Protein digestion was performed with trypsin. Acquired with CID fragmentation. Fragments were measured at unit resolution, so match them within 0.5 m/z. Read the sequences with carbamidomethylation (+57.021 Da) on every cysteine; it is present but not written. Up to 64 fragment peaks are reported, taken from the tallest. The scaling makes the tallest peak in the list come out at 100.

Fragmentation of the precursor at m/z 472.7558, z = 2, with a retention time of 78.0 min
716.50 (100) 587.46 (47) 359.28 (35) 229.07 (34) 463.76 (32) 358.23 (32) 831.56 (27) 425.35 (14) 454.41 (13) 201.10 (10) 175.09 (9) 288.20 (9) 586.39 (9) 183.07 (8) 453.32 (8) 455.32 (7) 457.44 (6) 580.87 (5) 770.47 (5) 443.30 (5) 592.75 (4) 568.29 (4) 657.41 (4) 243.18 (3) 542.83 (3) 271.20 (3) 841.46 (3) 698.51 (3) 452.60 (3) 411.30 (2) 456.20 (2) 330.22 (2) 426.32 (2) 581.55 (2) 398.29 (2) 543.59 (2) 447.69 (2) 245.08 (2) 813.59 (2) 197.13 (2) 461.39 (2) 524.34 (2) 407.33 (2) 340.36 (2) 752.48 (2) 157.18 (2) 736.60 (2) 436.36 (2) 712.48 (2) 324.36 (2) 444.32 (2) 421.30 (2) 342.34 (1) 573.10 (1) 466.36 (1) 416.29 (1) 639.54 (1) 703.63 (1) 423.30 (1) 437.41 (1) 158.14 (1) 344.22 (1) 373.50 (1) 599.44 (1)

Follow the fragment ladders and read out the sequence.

With m/z 472.7558 and charge 2+, the precursor has a neutral mass of 943.497 Da.

From a start of water plus a proton (19.018), the y ions read from the C-terminal end:
y1 175.09: +156.07 = R
y2 288.20: +113.11 = L/I
y3 359.28: +71.08 = A
y5 587.46: +228.18 = possibly D + L/I, or E + V, or M + P, or N + N (order not shown)
y6 716.50: +129.04 = E
y7 831.56: +115.06 = D
Gap from the last y ion to MH+: 112.94 = L/I

With a proton (1.007) as the starting point, the b ladder from the N-terminus reads:
b2 229.07: +228.06 = possibly D + L/I, or E + V, or M + P, or N + N (order not shown)
b3 358.23: +129.16 = E
b5 586.39: +228.16 = possibly D + L/I, or E + V, or M + P, or N + N (order not shown)
b6 657.41: +71.02 = A
b7 770.47: +113.06 = L/I
Gap from the last b ion to MH+ - H2O: 156.02 = R

So far the sequence reads LDE<gap 228.16>ALR, with masses in place of the unread parts. L = Leu or Ile.

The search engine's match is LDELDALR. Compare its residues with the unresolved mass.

LD weighs 228.111, for the gap of 228.16.
Calculated mass 943.497 Da; observed 943.497 Da.

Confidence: near certain
Explained peaks: 716.50 is y6, 587.46 is y5, 359.28 is y3, 229.07 is b2, 463.76 is parent-18^2+, 358.23 is b3, 831.56 is y7, 201.10 is a2, 175.09 is y1, 288.20 is y2, 586.39 is b5, 453.32 is b4-18, 457.44 is y4-17, 770.47 is b7, 443.30 is a4, 568.29 is b5-18, 657.41 is b6, 271.20 is y2-17, 698.51 is y6-18, 330.22 is a3